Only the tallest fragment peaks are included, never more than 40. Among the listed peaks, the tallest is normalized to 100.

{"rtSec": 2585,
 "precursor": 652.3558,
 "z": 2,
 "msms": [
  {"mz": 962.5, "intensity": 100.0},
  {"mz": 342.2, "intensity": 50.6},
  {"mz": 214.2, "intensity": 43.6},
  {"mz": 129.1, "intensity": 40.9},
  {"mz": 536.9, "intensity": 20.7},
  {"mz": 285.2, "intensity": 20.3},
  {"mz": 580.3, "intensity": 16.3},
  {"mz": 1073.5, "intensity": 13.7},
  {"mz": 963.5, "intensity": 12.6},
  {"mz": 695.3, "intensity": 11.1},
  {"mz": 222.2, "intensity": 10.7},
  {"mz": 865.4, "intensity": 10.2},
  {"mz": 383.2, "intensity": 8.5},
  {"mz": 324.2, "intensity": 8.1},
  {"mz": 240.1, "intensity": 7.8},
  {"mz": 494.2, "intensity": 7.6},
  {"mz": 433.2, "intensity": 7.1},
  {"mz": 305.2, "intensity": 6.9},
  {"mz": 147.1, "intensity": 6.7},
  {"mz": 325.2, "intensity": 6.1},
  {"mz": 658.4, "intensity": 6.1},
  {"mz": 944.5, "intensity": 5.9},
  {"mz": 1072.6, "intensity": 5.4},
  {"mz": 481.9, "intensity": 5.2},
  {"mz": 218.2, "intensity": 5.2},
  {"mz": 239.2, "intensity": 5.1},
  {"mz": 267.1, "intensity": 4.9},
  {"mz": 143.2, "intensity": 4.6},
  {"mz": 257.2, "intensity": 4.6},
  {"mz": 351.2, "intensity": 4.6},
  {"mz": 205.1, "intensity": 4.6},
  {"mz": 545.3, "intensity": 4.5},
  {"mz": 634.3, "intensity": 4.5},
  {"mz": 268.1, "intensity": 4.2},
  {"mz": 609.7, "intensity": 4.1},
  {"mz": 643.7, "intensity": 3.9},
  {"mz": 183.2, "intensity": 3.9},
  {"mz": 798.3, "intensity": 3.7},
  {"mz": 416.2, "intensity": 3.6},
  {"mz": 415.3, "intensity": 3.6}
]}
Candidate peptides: {"AK[+14.0157]QPGLDFQSAK": "fairly confident"}
Mods: methylation on K2
Chemical formula: C58H94N16O18
Theoretical neutral mass: 1302.6932 Da
Bonds covered: 9 of 11
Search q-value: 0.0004
Precursor neutral mass: 1302.697 Da
Annotated peaks: 129.1 -> y1-H2O+; 147.1 -> y1+; 214.2 -> b2+; 218.2 -> y2+; 305.2 -> y3+; 324.2 -> b3-H2O+; 342.2 -> b3+; 415.3 -> y4-H2O+; 416.2 -> y4-NH3+; 433.2 -> y4+; 481.9 -> y9++; 536.9 -> y10-H2O++; 580.3 -> y5+; 695.3 -> y6+; 865.4 -> y8+; 944.5 -> y9-H2O+; 962.5 -> y9+; 963.5 -> y9+ M+1; 1072.6 -> y10-H2O+; 1073.5 -> y10-NH3+

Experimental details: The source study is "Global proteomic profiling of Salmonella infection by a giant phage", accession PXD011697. This sample is of Salmonella phage SPN3US origin. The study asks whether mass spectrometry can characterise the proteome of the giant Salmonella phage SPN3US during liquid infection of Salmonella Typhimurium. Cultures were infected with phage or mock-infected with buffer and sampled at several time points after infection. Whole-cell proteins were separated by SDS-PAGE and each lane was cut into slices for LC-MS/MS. The sample: material: cells; medium: M9CA medium with glucose. Proteins were subjected to digestion with trypsin. The instrument used was Orbitrap Fusion Lumos. Low-resolution MS/MS; allow 0.5 m/z on fragment masses.